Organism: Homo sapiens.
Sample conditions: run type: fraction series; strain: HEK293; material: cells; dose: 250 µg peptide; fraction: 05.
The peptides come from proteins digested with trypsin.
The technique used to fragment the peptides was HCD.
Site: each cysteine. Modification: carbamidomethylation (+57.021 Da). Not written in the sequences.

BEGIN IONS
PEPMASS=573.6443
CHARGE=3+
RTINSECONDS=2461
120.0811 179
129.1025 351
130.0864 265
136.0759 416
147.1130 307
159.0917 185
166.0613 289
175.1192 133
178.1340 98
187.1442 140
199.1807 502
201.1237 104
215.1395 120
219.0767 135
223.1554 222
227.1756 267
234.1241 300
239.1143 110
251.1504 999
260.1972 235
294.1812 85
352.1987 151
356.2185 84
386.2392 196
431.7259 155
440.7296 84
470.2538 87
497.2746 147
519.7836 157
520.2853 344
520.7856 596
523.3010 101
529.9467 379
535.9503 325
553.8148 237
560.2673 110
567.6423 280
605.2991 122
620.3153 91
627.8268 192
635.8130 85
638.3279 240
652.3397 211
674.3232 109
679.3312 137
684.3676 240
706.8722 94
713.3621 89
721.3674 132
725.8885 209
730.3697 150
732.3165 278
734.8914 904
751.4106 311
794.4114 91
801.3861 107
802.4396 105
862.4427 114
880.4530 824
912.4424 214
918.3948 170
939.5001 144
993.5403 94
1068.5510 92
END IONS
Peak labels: 129.1025 (y(1)-H2O+), 130.0864 (y(1)-NH3+), 147.1130 (y(1)+), 223.1554 (a(2)+), 251.1504 (b(2)+), 260.1972 (y(2)+), 352.1987 (b(3)+), 470.2538 (y(7)++), 535.9503 (y(13)+++), 567.6423 (precursor-H2O+++), 627.8268 (y(10)++), 684.3676 (y(11)++), 721.3674 (b(12)-H2O++), 725.8885 (y(12)-H2O++), 730.3697 (b(12)++), 734.8914 (y(12)++), 794.4114 (y(13)-H2O++), 802.4396 (y(6)+), 939.5001 (y(7)+), 1068.5510 (y(8)+)
Possible sequences:
1. LHTLSVEHQREELK [99%]
Elemental formula: C74H123N23O24
Calculated mass: 1717.9111 Da
Precursor error: -0.0 ppm
Share of listed intensity explained: 38%
Order taken from the database: S5-V6, Q9-E12